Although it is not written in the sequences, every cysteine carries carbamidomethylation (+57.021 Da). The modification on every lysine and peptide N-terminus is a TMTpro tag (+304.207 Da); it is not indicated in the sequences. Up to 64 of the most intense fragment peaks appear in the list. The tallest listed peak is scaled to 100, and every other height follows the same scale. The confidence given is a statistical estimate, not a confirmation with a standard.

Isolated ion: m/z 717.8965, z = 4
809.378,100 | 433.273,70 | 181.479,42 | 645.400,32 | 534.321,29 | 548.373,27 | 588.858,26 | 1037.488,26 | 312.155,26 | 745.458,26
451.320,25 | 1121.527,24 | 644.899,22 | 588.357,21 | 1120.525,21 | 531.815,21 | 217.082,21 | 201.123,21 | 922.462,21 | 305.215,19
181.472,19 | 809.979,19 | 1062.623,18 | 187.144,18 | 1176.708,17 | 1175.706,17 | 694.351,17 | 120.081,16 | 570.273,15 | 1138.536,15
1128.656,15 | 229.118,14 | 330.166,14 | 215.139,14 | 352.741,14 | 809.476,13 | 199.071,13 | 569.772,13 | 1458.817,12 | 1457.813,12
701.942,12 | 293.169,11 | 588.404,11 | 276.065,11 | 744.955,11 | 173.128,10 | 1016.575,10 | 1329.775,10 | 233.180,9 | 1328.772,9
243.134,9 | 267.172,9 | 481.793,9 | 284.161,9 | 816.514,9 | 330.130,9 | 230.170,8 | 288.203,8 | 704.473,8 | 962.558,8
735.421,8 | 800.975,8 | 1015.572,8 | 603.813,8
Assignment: QTCDLDTLESLLLTAADRPK
Match confidence: secure, 99%
Share of listed intensity explained: 70% | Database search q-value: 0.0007 | From protein: UDP-glucose:glycoprotein glucosyltransferase 1 (Uggt1, Q6P5E4) | Residues: 157-176 | Organism: Mus musculus | Measured neutral mass: 2867.557 Da | Residues whose order the peaks leave open: S10-L11, T14-D17
Peak labels: 173.128 is internal-SL-CO; 187.144 is internal-TL-CO; 199.071 is internal-DT-H2O; 201.123 is internal-SL; 215.139 is internal-TL; 217.082 is internal-DT; 229.118 is internal-DL; 243.134 is internal-LE; 276.065 is internal-CD; 305.215 is cleaved tag; 312.155 is internal-LDT-H2O; 330.166 is internal-LDT; 352.741 is y3(2+); 433.273 is b1; 451.320 is y1; 531.815 is y7(2+); 534.321 is b2; 548.373 is y2; 588.357 is y8(2+); 588.858 is y8(2+) 13C; 644.899 is y9(2+); 645.400 is y9(2+) 13C; 694.351 is b3; 704.473 is y3; 744.955 is y11(2+); 809.378 is b4; 809.476 is y12(2+); 809.979 is y12(2+) 13C; 922.462 is b5; 1037.488 is b6; 1062.623 is y7; 1120.525 is b7-H2O; 1121.527 is b7-H2O 13C; 1138.536 is b7; 1175.706 is y8; 1176.708 is y8 13C

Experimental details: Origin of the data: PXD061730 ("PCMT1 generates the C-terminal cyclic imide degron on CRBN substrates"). Species in the dataset: Homo sapiens and Mus musculus. Conditions of this sample: run type: fraction series; material: hippocampus; tmt channels: wild type and Crbn knockout mice (4 each); fraction: 14. Peptides were produced with trypsin as the protease. The mass spectrometer used was Orbitrap Eclipse, with HCD as the fragmentation method.